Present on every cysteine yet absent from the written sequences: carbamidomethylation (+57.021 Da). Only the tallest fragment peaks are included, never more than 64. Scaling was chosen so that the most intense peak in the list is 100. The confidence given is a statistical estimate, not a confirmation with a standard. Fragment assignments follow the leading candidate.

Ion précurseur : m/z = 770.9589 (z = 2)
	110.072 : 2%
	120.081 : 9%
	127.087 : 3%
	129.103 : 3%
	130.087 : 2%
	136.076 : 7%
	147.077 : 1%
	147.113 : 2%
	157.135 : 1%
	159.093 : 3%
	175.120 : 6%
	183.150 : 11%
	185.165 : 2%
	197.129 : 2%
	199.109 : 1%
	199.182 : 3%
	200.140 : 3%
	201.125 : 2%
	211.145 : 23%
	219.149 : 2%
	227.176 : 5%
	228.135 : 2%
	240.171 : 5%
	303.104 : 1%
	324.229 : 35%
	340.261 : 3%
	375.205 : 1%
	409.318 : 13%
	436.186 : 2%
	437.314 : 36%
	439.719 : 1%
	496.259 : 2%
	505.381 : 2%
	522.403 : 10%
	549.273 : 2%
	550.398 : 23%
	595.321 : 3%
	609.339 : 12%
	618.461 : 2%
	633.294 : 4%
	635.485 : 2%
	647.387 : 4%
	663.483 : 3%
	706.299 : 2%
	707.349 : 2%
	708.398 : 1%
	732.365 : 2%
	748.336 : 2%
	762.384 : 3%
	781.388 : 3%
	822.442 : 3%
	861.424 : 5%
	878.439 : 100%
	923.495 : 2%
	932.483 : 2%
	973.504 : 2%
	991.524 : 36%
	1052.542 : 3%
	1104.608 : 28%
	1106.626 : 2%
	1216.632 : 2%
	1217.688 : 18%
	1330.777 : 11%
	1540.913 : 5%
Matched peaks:
ion	m/z
y1 +R	175.120
y5	609.339
y7 +GD	781.388
y8 +P	878.439
y8²⁺	439.719
y9 +L	991.524
y10 +L	1104.608
y11 +L	1217.688
y12 +L	1330.777
b2 +IP	211.145
b3 +L	324.229
b4 +L	437.314
b5 +L	550.398
b6 +L	663.483
a2	183.150
a4	409.318
a5	522.403
a6	635.485
prec	1540.913
internal-LL-CO	199.182
internal-LL	227.176
internal-LLL	340.261
Imm-Y	136.076
Ranked matches:
- IPLLLLPGDIYASR - almost certain, 99%
Chemical formula: C73H121N17O19
Theoretical neutral mass: 1539.9025 Da
Precursor error: +0.5 ppm
Explained intensity: 79%
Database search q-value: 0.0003
Order not fixed by the main ion series: I1-P2, G8-D9, I10-S13

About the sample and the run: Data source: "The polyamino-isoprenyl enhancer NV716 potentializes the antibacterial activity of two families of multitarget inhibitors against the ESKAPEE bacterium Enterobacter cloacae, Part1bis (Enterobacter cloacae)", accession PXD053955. Sample species: Enterobacter cloacae. The sample: strain: ATCC 23355; material: cell lysate; extract: streptavidin enrichment of click-labelled proteins. Enzymatic digestion was performed using trypsin. The spectra were recorded on Q Exactive Plus. Fragments with a clear isotope pattern were recalculated as singly charged ions.